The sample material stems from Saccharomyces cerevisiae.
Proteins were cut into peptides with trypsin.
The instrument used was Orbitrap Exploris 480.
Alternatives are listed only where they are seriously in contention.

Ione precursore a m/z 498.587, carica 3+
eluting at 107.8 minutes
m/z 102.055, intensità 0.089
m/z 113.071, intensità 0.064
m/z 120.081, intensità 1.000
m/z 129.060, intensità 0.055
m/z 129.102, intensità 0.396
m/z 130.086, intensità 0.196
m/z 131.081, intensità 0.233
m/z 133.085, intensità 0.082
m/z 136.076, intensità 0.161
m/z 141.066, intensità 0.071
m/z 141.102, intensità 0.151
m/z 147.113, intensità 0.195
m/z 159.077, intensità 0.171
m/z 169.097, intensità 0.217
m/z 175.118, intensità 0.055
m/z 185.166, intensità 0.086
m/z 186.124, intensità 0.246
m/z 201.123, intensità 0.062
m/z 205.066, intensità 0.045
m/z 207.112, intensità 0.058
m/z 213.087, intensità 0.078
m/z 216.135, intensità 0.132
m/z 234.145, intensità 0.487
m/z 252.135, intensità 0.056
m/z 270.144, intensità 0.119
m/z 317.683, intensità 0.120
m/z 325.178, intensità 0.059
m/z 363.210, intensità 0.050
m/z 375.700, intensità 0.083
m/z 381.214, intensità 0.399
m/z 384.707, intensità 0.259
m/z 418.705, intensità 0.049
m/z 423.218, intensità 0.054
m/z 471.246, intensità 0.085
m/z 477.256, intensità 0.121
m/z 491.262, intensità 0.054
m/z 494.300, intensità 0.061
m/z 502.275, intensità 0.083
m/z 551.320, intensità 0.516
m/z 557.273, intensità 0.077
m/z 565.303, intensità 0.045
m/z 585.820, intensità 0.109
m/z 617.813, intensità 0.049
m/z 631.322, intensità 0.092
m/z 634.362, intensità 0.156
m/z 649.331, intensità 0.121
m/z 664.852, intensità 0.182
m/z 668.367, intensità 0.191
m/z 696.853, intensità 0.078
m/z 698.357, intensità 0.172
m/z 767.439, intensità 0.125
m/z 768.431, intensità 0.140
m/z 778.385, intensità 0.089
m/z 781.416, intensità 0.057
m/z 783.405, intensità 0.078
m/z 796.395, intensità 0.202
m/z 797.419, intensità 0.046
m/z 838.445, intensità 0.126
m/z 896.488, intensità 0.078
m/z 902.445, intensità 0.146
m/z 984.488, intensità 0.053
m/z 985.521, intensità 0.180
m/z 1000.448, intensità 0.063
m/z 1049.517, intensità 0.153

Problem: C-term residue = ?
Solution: K, that is, lysine.

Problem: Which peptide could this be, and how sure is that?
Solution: TGTK(+57.02)FGFM(+15.99)GLFSK
Reliability: fairly confident

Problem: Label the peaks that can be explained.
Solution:
147.113 y1
234.145 y2
381.214 y3
494.300 y4
551.320 y5
698.357 y6
423.218 y7++
902.445 y8
1049.517 y9
617.813 y10++
696.853 y12++
159.077 b2
649.331 b6
796.395 b7
1000.448 b9
557.273 b10++
129.102 y1-H2O
130.086 y1-NH3
216.135 y2-H2O
363.210 y3-H2O
838.445 y8-CH4SO
985.521 y9-CH4SO
585.820 y10-CH4SO++
664.852 y12-CH4SO++
141.066 b2-H2O
631.322 b6-H2O
778.385 b7-H2O
131.081 a2
477.256 precursor-CH4SO+++
205.066 M(+15.99)G internal
491.262 GTK(+57.02)F internal
120.081 immonium F

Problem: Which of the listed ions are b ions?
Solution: b2, b6, b7, b9 and b10.

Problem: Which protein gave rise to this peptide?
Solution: Dihydrolipoyllysine-residue succinyltransferase component of 2-oxoglutarate dehydrogenase complex, mitochondrial (KGD2, P19262), residues 287 to 299.

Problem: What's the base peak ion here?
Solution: The peak at m/z 120.081 is assigned to immonium F, which represents the immonium ion of phenylalanine.

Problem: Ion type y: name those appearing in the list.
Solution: y1, y2, y3, y4, y5, y6, y7, y8, y9, y10 and y12.